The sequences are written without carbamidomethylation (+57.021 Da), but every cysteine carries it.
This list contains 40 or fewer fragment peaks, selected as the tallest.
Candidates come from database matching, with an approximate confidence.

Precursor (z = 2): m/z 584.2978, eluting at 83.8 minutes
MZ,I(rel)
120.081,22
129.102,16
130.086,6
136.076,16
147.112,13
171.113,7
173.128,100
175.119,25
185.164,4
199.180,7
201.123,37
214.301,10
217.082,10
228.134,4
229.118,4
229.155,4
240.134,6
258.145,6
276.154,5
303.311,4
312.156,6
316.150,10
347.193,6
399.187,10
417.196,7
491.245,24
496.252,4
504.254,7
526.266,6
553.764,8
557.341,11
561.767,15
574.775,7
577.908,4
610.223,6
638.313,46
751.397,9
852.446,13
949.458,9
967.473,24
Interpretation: SLDTIFGSAEK, probability 99%
Monoisotopic mass: 1166.5819 Da | Intensity explained: 70% | Backbone bonds with an ion: 8 of 10 | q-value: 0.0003 | Observed mass: 1166.581 Da | Order not shown by the fragments: S1-L2, G7-S8
Matched peaks:
147.112	y_1
276.154	y_2
347.193	y_3
491.245	y_5
638.313	y_6
751.397	y_7
852.446	y_8
967.473	y_9
201.123	b_2
316.150	b_3
417.196	b_4
129.102	y_1-H2O
130.086	y_1-NH3
258.145	y_2-H2O
949.458	y_9-H2O
399.187	b_4-H2O
173.128	a_2
217.082	internal DT
229.118	internal LD
120.081	Imm-F

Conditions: The protein sample was treated with trypsin for digestion. Measured on Q Exactive HF.